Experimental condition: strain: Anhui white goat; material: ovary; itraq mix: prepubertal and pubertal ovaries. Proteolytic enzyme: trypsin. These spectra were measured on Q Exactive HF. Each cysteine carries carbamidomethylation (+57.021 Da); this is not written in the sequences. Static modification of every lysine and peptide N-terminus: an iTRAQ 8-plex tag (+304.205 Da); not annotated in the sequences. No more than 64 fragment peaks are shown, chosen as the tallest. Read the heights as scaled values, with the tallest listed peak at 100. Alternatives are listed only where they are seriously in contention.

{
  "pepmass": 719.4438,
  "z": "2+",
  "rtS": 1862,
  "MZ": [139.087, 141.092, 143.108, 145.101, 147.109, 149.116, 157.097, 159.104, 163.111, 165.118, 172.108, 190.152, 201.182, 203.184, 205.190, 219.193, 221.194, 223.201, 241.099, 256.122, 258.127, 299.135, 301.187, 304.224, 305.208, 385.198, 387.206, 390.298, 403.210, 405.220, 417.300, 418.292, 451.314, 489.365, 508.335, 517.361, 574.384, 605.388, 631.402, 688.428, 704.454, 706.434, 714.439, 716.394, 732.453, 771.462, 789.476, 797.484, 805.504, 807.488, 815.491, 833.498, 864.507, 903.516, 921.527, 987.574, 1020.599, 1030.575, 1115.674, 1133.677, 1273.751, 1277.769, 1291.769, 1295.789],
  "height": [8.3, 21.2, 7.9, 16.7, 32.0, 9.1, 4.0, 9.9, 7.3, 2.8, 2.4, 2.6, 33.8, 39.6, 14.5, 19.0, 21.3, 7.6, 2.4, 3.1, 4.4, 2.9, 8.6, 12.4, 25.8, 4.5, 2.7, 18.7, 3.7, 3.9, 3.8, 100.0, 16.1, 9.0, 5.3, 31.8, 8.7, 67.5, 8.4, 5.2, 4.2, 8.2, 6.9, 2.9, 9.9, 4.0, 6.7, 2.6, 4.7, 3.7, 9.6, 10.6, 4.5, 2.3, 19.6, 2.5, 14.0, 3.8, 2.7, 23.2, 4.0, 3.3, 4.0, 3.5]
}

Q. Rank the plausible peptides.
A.
- LVGGTTPGK: confident, 99%

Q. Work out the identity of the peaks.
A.
  157.097 internal-VG
  305.208 whole tag
  390.298 a1
  418.292 b1
  451.314 y1
  489.365 a2
  508.335 y2
  517.361 b2
  574.384 b3
  605.388 y3
  631.402 b4
  688.428 y4-H2O
  704.454 a5
  706.434 y4
  714.439 b5-H2O
  732.453 b5
  789.476 y5-H2O
  805.504 a6
  807.488 y5
  815.491 b6-H2O
  833.498 b6
  864.507 y6
  903.516 y7-H2O
  921.527 y7
  987.574 b8
  1020.599 y8

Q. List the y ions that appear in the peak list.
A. y1, y2, y3, y4, y5, y6, y7 and y8.